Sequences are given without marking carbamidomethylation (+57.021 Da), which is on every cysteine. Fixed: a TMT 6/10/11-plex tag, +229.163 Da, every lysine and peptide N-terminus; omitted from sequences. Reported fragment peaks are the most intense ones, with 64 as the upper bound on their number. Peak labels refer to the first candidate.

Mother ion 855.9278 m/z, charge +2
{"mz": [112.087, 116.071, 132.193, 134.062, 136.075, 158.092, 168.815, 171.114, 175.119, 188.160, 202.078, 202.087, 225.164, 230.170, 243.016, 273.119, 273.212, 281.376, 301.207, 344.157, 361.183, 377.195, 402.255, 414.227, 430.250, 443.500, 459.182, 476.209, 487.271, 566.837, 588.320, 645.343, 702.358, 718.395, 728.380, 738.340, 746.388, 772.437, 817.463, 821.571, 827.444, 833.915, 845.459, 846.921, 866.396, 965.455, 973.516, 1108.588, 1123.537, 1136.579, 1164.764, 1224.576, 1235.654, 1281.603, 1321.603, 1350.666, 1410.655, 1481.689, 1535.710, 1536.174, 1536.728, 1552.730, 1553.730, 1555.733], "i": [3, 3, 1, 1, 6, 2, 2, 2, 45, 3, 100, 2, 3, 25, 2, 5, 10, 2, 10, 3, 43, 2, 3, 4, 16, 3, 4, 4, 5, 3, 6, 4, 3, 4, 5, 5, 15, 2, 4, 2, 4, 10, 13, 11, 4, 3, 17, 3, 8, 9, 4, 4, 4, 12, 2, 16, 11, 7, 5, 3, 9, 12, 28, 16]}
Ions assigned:
175.119: y1
361.183: y3
476.209: y4
738.340: y6
866.396: y7
965.455: y8
1123.537: y10
1224.576: y11
1281.603: y12
1410.655: y13
301.207: b1
430.250: b2
487.271: b3
588.320: b4
645.343: b5
746.388: b6
845.459: b7
973.516: b8
1136.579: b9
1235.654: b10
1350.666: b11
1536.728: b13
158.092: y1-NH3
273.119: y2-NH3
344.157: y3-NH3
459.182: y4-NH3
728.380: b6-H2O
827.444: b7-H2O
273.212: a1
402.255: a2
718.395: a6
817.463: a7
1108.588: a9
846.921: precursor-H2O²⁺
112.087: R-NH3 immonium
136.075: Y immonium
230.170: whole tag
Sequence: AEGTGTVQYVDADR
Confidence in the match: high, 99%
Also possible: none in contention
Modifications: only the fixed ones
Chemical formula: C69[13C]4H116N19[15N]O27
Theoretical neutral mass: 1709.8423 Da
Precursor mass error: -0.8 ppm
Explained intensity: 61%
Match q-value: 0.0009
Observed mass: 1709.841 Da
Termini: one end was not made by the enzyme
Residues the ladder does not order: A12-D13

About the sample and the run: Taxonomy: Chryseobacterium sp. P567. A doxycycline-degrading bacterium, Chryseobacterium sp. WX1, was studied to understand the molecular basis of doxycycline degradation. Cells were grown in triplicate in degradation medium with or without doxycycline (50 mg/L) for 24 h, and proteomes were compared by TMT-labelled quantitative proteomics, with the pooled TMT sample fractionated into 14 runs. Sample conditions: strain: WX1; material: cells; time: 24 h; medium: doxycycline degradation medium. The proteins were cleaved with trypsin. Instrument used: Orbitrap Exploris 480. Fragmentation used: HCD.